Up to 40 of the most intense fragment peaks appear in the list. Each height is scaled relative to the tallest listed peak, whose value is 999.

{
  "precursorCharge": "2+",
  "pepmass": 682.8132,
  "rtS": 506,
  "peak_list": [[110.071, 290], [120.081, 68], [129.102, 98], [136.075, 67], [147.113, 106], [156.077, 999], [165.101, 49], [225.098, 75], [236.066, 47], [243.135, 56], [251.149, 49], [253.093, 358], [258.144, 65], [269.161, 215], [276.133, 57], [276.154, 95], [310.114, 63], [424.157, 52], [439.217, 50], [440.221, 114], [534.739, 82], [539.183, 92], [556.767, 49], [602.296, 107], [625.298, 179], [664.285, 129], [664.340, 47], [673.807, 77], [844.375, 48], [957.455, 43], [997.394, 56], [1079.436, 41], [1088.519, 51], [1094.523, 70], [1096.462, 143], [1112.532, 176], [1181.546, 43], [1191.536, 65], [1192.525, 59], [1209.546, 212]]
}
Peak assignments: y1 (156.08), y2 (269.16), y10 (1112.53), y10++ (556.77), y11++ (625.30), b2 (253.09), b3 (310.11), b4 (424.16), b5 (539.18), b9 (997.39), b10 (1096.46), b11 (1209.55), y2-H2O (251.15), y10-H2O (1094.52), b10-NH3 (1079.44), b11-H2O (1191.54), b11-NH3 (1192.53), a2 (225.10), a11 (1181.55), prec-H2O++ (673.81), int KE (258.14), imm. H (110.07)
Possible sequences:
- DHGNDKESNVLH	99%
PTMs: none
Monoisotopic mass: 1363.6117 Da
Precursor mass error: +0.1 ppm
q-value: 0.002
Protein: Translation initiation factor IF-3, mitochondrial (MTIF3, Q9H2K0)
Location: 266-277
Observed mass: 1363.612 Da
Specificity: one end was not made by the enzyme
Residues the ladder does not order: K6-N9

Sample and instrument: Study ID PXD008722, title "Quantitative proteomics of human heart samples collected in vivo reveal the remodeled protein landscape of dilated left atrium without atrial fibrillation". Source organism: Homo sapiens. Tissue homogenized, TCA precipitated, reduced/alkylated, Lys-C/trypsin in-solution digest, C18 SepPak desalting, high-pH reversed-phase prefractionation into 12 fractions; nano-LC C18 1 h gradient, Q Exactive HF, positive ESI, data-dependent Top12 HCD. Conditions of this sample: material: right atrium biopsy; clinical group: mitral valve regurgitation; fraction: 5. Digestion: trypsin. Frag. method: HCD.